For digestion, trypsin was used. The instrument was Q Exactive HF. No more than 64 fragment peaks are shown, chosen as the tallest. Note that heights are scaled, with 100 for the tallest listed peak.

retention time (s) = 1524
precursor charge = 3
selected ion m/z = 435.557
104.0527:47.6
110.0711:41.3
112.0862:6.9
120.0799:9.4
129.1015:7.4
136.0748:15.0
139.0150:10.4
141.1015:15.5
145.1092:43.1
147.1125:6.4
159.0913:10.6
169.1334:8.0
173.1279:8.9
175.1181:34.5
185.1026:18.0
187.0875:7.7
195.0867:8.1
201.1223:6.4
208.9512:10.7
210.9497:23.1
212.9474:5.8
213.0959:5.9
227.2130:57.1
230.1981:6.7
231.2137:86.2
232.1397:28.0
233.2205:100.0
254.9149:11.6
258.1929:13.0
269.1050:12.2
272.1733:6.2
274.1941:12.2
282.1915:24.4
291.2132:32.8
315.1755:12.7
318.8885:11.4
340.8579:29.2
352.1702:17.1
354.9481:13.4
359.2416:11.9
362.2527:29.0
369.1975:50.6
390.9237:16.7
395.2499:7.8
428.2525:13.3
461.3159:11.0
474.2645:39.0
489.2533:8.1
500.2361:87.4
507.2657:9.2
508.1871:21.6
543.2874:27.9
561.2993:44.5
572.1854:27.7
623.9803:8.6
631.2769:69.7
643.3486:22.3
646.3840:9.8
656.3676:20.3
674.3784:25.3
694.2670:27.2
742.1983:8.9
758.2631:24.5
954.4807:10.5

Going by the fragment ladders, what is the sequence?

Neutral mass 1303.649 Da (precursor m/z 435.557, 3+).

The y-ion series, read from the C-terminus, with a start of 19.018 (water plus a proton):
y1 175.1181: +156.1003 = R
y2 232.1397: +57.0216 = G
y3 369.1975: +137.0578 = H
y4 500.2361: +131.0386 = M
y5 631.2769: +131.0408 = M
Final y -> MH+: 673.38 = an unassigned stretch

b series, read from the N-terminus, beginning at a proton (1.007):
b1 258.1929: +257.1856 = L/I with the terminal +144.10
b2 359.2416: +101.0487 = T
b3 474.2645: +115.0229 = tentatively D
b4 561.2993: +87.0348 = S
b5 674.3784: +113.0791 = L/I

That gives (+144.10)-LT[115.0229]SLMMHGR; these steps do not settle the rest. Each L may be isoleucine.

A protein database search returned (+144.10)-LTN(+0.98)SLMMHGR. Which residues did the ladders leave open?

N(+0.98) accounts for the 115.0229 gap (calc. 115.027).
The whole peptide comes to 1303.650 Da, against 1303.649 measured.

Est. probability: 99%
Peak assignments: immonium M at 104.0527 | immonium H at 110.0711 | immonium R-NH3 at 112.0862 | tag ion at 145.1092 | y1 at 175.1181 | y3^2 at 185.1026 | a1 at 230.1981 | y2 at 232.1397 | b1 at 258.1929 | y3-NH3 at 352.1702 | b2 at 359.2416 | y3 at 369.1975 | b3 at 474.2645 | y4 at 500.2361 | b4-H2O at 543.2874 | b4 at 561.2993 | y5 at 631.2769 | a5 at 646.3840 | b5-H2O at 656.3676 | b5 at 674.3784